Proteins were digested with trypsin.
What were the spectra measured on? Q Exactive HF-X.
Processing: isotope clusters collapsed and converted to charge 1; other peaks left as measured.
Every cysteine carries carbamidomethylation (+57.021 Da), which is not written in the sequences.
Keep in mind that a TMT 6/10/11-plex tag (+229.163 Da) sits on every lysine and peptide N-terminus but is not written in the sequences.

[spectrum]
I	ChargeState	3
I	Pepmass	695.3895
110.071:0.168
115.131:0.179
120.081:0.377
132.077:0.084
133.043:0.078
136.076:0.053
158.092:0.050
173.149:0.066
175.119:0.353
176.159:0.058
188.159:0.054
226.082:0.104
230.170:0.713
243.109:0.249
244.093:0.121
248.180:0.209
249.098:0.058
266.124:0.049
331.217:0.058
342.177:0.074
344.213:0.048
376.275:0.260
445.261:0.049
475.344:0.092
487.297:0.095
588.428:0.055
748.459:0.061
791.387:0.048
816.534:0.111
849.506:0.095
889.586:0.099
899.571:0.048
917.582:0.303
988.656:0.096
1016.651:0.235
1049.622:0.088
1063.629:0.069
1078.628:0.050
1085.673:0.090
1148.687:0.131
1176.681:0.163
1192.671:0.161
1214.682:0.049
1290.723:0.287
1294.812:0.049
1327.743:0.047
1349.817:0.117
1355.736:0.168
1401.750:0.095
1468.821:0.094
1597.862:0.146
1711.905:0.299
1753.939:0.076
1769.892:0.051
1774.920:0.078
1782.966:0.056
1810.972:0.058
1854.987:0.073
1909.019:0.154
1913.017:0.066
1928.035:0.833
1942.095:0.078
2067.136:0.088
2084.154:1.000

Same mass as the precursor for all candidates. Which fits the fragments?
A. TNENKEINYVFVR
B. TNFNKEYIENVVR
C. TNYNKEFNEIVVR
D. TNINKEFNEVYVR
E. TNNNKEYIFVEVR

Select B (TNFNKEYIENVVR). Matching the b and y ions to the spectrum gives 6 for A, 12 for B, 7 for C, 5 for D and 5 for E.

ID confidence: 99%
Marked peaks: precursor+ at 2084.154, tag ion at 230.170, imm(F) at 120.081, y1+ at 175.119, b10+ at 1711.905, b7+ at 1355.736, b6+ at 1192.671, b9+ at 1597.862, y4+ at 487.297, b8+ at 1468.821, y12+ at 1753.939, b5+ at 1063.629, b11+ at 1810.972, b1+ at 331.217, a11+ at 1782.966, imm(Y) at 136.076, y1-NH3+ at 158.092, b2+ at 445.261, a7+ at 1327.743